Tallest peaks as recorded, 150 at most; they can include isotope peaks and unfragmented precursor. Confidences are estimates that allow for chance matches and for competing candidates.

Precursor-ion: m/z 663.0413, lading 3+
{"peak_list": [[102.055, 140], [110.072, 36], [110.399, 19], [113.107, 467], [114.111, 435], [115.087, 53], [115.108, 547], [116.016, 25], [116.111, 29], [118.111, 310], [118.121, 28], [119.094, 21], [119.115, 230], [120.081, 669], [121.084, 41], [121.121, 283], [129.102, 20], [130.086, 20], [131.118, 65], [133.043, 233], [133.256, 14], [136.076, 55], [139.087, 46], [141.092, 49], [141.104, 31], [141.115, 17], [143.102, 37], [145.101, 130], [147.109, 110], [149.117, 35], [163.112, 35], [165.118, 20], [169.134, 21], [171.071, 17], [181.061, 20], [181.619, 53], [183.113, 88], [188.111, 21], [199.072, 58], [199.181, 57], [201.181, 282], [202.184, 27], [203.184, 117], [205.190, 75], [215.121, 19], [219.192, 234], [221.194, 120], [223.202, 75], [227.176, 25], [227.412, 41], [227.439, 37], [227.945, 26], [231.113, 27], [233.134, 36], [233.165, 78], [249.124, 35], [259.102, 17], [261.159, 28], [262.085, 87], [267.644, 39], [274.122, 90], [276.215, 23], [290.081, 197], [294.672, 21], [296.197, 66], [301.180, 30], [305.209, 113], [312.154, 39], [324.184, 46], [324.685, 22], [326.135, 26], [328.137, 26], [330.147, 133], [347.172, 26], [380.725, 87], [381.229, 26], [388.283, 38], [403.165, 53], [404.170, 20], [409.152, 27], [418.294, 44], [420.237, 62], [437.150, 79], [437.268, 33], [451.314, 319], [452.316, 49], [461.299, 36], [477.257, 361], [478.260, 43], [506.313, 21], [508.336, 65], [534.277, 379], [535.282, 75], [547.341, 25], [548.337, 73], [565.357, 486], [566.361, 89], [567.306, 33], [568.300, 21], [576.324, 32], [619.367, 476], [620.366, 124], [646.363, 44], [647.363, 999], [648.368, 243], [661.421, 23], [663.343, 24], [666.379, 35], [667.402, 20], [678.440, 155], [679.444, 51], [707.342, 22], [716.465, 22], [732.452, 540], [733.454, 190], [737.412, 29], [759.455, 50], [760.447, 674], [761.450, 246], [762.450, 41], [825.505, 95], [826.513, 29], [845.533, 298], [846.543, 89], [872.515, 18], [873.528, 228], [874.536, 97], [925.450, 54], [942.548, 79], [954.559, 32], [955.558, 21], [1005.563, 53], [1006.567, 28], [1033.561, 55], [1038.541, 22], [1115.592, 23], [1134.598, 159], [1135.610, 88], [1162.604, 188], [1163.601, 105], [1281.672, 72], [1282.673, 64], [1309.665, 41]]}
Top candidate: [iTRAQ8plex]-D[Carbamidomethyl]GIILC[Carbamidomethyl]EFINK[iTRAQ8plex] [leaning, 75%]; else none of these [doubtful, 25%]
Explained peaks: 102.055: immonium E; 113.107: tag reporter; 114.111: tag reporter; 115.108: tag reporter; 116.111: tag reporter; 118.111: tag reporter; 118.121: tag reporter; 119.115: tag reporter; 121.121: tag reporter; 133.043: immonium C(cam); 233.165: int FI-CO; 261.159: int FI; 262.085: int C[Carbamidomethyl]E-CO; 274.122: int LC[Carbamidomethyl]; 290.081: int C[Carbamidomethyl]E; 305.209: cleaved tag; 403.165: int LC[Carbamidomethyl]E; 404.170: int LC[Carbamidomethyl]E 13C; 451.314: y(1)+; 452.316: y(1)+ 13C; 477.257: b(1)+; 478.260: b(1)+ 13C; 534.277: b(2)+; 535.282: b(2)+ 13C; 548.337: y(2)-NH3+; 565.357: y(2)+; 566.361: y(2)+ 13C; 619.367: a(3)+; 620.366: a(3)+ 13C; 647.363: b(3)+; 648.368: b(3)+ 13C; 661.421: y(3)-NH3+; 678.440: y(3)+; 679.444: y(3)+ 13C; 732.452: a(4)+; 733.454: a(4)+ 13C; 760.447: b(4)+; 761.450: b(4)+ 13C; 762.450: b(4)+ 13C2; 825.505: y(4)+; 826.513: y(4)+ 13C; 845.533: a(5)+; 846.543: a(5)+ 13C; 873.528: b(5)+; 874.536: b(5)+ 13C; 954.559: y(5)+; 955.558: y(5)+ 13C; 1005.563: a(6)+; 1006.567: a(6)+ 13C; 1033.561: b(6)+; 1134.598: a(7)+; 1135.610: a(7)+ 13C; 1162.604: b(7)+; 1163.601: b(7)+ 13C; 1281.672: a(8)+; 1282.673: a(8)+ 13C; 1309.665: b(8)+

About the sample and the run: Derived from Capra hircus. Recorded for this sample: strain: Anhui white goat; material: ovary; itraq mix: prepubertal and pubertal ovaries. Digestion enzyme: trypsin. The experiment used Q Exactive HF as its mass spectrometer.